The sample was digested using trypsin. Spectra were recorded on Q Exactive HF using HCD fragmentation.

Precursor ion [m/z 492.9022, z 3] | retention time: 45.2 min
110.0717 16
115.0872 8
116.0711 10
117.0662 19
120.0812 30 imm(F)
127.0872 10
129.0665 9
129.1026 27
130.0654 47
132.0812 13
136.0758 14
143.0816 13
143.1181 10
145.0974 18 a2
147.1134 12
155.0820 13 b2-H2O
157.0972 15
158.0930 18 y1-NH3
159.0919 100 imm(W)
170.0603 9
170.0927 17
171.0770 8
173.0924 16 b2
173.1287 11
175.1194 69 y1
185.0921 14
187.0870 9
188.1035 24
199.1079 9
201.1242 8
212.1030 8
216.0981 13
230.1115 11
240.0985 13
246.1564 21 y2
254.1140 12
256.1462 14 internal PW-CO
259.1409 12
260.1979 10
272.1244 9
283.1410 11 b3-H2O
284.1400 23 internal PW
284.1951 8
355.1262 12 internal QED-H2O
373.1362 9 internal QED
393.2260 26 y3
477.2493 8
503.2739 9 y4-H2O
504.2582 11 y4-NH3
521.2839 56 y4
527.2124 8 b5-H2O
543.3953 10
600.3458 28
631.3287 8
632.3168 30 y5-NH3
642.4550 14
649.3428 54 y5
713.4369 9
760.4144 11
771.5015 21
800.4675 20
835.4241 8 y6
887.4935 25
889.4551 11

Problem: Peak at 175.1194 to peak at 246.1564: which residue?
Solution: The difference is 71.0370, which corresponds to alanine (A), residue mass 71.0371.

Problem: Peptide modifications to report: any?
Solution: The answer is no.

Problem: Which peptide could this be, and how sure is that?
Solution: ATQEDPWQQFAR (firm, 99%)

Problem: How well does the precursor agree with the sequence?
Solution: Against the calculated m/z of 492.9004, the error is +3.7 ppm.

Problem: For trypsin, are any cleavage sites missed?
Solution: Zero.